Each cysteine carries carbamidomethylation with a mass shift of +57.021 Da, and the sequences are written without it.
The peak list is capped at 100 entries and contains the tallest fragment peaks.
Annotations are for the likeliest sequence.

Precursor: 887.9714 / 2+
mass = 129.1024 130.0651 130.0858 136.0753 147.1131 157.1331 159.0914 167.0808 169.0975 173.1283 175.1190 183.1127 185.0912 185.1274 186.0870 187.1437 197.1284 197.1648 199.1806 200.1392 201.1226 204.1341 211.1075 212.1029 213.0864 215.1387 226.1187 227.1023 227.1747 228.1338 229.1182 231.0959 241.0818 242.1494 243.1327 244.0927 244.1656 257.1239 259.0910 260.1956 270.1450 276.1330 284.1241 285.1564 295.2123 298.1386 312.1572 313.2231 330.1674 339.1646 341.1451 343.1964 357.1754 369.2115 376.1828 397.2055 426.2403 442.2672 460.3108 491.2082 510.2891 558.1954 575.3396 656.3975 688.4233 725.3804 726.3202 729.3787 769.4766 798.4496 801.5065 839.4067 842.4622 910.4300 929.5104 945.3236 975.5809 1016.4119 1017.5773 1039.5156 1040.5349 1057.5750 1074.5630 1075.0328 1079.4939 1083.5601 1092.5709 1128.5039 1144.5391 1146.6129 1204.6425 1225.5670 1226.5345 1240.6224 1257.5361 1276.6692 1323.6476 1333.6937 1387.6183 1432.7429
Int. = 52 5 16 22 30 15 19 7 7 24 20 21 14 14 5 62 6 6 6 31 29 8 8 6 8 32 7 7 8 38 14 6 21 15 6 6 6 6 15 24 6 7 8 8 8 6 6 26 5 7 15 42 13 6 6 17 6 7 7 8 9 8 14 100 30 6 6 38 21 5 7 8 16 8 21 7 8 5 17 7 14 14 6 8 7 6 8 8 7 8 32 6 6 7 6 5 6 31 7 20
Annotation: y1 +K = 147.1131; y2 +I = 260.1956; y6 = 656.3975; y7 +L = 769.4766; y8 +C = 929.5104; y9 +Q = 1057.5750; y10 +F = 1204.6425; y11 +E = 1333.6937; y12 +V = 1432.7429; b2 +TI = 215.1387; b3 +Q = 343.1964; b4 +V = 442.2672; y1-H2O = 129.1024; y1-NH3 = 130.0858; y9-NH3 = 1040.5349; b2-H2O = 197.1284; a2 = 187.1437; internal-PGE = 284.1241; internal-QVE-H2O = 339.1646; internal-QVE = 357.1754; internal-LPGE = 397.2055; internal-PGEII = 510.2891
Possible peptides:
1. TIQVEFQCLPGEIIK (confidence 99%)
Modified residues: only the fixed ones | Elemental formula: C80H131N19O24S | Theoretical neutral mass: 1773.9335 Da | Mass error: -3.0 ppm | Matched intensity: 41% | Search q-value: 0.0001 | Protein match: CCN family member 3 (Ccn3, Q64299) | Protein positions: 305-319 | Protein's organism: Mus musculus | Residues whose order the peaks leave open: T1-I2, P10-I13

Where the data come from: Sample species: Mus musculus. The sample: material: whole brain; genotype: wild type (Grb2 fl/fl control). Digestion of the proteins employed trypsin. Instrument and fragmentation method: Q Exactive Plus, HCD.